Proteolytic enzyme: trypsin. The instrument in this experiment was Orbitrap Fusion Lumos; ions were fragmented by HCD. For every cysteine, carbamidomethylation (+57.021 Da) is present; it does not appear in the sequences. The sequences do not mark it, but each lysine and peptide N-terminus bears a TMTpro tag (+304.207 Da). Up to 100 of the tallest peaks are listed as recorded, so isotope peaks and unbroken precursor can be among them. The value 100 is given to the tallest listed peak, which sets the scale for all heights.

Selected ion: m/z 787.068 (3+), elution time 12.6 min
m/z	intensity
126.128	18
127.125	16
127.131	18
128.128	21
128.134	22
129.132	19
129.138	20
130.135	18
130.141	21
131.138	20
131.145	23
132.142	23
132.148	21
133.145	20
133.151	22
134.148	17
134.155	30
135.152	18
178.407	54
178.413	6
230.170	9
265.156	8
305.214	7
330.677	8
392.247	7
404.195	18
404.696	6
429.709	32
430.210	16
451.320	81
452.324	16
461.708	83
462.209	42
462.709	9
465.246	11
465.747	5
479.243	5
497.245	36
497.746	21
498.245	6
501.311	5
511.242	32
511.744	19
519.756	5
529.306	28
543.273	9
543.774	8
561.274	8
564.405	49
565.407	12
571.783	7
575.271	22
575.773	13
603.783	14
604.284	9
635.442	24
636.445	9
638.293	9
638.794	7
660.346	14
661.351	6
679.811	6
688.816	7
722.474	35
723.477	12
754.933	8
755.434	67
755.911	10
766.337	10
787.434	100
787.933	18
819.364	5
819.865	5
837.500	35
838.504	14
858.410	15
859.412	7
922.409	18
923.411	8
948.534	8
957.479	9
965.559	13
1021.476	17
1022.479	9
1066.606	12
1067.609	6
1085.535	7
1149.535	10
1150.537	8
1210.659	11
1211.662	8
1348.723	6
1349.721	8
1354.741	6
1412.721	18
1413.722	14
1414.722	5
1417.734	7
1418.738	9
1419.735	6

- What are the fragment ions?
  451.320: y1
564.405: y2
635.442: y3
722.474: y4
837.500: y5
965.559: y6
1066.606: y7
1210.659: y9
392.247: b1
529.306: b2
265.156: b2(2+)
660.346: b3
330.677: b3(2+)
404.195: b4(2+)
922.409: b5
461.708: b5(2+)
1021.476: b6
511.242: b6(2+)
1149.535: b7
575.271: b7(2+)
603.783: b8(2+)
819.364: b12(2+)
948.534: y6-NH3
858.410: b5-CH4SO
957.479: b6-CH4SO
1085.535: b7-CH4SO
638.293: b9-H2O(2+)
688.816: b10-H2O(2+)
501.311: a2
305.214: whole tag
126.128: tag reporter
127.125: tag reporter
127.131: tag reporter
128.128: tag reporter
128.134: tag reporter
129.132: tag reporter
129.138: tag reporter
130.135: tag reporter
130.141: tag reporter
131.138: tag reporter
131.145: tag reporter
132.142: tag reporter
132.148: tag reporter
133.145: tag reporter
133.151: tag reporter
134.148: tag reporter
134.155: tag reporter
135.152: tag reporter
404.696: b4(2+) M+1
452.324: y1 M+1
462.209: b5(2+) M+1
462.709: b5(2+) M+2
511.744: b6(2+) M+1
565.407: y2 M+1
575.773: b7(2+) M+1
604.284: b8(2+) M+1
636.445: y3 M+1
638.794: b9-H2O(2+) M+1
661.351: b3 M+1
723.477: y4 M+1
819.865: b12(2+) M+1
838.504: y5 M+1
859.412: b5-CH4SO M+1
923.411: b5 M+1
1022.479: b6 M+1
1067.609: y7 M+1
1150.537: b7 M+1
1211.662: y9 M+1

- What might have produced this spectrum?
  #1 SHMM[+15.9949]DVQGSTQDSAIK, 99%